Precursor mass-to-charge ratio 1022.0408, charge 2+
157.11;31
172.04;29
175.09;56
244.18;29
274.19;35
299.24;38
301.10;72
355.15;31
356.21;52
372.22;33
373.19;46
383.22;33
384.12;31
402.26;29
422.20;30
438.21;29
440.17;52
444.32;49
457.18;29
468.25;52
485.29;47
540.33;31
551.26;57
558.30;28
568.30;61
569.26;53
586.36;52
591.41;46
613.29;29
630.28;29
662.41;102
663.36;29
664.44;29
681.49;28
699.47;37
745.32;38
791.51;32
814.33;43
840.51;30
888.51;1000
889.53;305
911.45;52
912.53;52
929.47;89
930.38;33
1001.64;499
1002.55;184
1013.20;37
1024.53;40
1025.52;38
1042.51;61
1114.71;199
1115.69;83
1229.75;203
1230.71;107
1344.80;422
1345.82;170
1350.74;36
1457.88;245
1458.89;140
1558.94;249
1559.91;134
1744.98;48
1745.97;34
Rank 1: LANGETLDDILPEAFAVVR
Estimated confidence: secure
Modifications: none | Theoretical neutral mass: 2042.0684 Da | Bond coverage: 16 of 18 | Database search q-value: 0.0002 | Protein: Protein translocase subunit SecA (secA, B8I1Y5) | Position in protein: 54-72 | Taxon: Ruminiclostridium cellulolyticum | Residues whose order the peaks leave open: L1-N3
Explained peaks:
175.09: y1
274.19: y2
299.24: b3
356.21: b4
373.19: y3
444.32: y4
468.25: b5-NH3
485.29: b5
558.30: a6
568.30: b6-H2O
586.36: b6
591.41: y5
662.41: y6
663.36: y6 isotope
681.49: b7-H2O
699.47: b7
791.51: y7
814.33: b8
888.51: y8
889.53: y8 isotope
911.45: b9-H2O
912.53: b9-NH3
929.47: b9
930.38: b9 isotope
1001.64: y9
1002.55: y9 isotope
1013.20: p-H2O²⁺
1024.53: b10-H2O
1042.51: b10
1114.71: y10
1115.69: y10 isotope
1229.75: y11
1230.71: y11 isotope
1344.80: y12
1345.82: y12 isotope
1457.88: y13
1458.89: y13 isotope
1558.94: y14
1559.91: y14 isotope
1744.98: y16
1745.97: y16 isotope

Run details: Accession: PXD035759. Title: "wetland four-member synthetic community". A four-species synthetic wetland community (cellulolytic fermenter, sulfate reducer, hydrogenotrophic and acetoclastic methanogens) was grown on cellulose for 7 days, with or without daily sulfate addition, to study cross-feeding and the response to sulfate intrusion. Sample conditions: organism: Ruminiclostridium cellulolyticum + Desulfovibrio vulgaris + Methanospirillum hungatei + Methanosaeta concilii; strain: H10 + Hildenborough + JF-1 + GP6; material: cells (quad-culture cell pellet); medium: modified VM medium with 10 g/L cellulose. The sample was digested using trypsin. These are HCD spectra acquired on LTQ Orbitrap Elite. Expect fragment mass errors of up to 0.5 m/z.